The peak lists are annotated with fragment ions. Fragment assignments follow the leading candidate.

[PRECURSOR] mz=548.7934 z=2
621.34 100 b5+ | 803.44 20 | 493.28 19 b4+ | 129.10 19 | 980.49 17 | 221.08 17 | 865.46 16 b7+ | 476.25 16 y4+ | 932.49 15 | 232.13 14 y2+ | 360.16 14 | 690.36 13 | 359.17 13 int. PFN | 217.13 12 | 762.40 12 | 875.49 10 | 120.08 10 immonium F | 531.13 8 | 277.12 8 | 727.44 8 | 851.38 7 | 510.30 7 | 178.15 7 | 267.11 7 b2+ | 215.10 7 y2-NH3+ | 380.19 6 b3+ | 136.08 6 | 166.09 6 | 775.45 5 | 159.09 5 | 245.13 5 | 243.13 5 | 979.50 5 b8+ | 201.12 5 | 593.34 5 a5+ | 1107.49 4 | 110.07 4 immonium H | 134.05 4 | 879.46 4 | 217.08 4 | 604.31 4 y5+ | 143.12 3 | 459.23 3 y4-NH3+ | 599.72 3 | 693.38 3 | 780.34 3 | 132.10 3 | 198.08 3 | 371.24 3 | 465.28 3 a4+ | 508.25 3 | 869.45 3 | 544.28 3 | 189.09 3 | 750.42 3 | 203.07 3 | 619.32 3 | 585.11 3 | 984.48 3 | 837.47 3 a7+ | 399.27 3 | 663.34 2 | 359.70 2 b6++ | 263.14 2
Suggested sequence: HELLQPFNV
Certainty: secure
Formula: C51H77N13O14
Intensity explained: 44%
Species: Homo sapiens

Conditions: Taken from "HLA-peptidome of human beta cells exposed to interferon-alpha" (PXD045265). Material from Homo sapiens was analysed. Experimental condition: strain: ECN90 beta-cell line; material: pancreatic beta cells; treatment: interferon-alpha; fraction: odd HPLC fractions pool. These peptides were analyzed without prior protease digestion. Spectra were acquired on Q Exactive HF.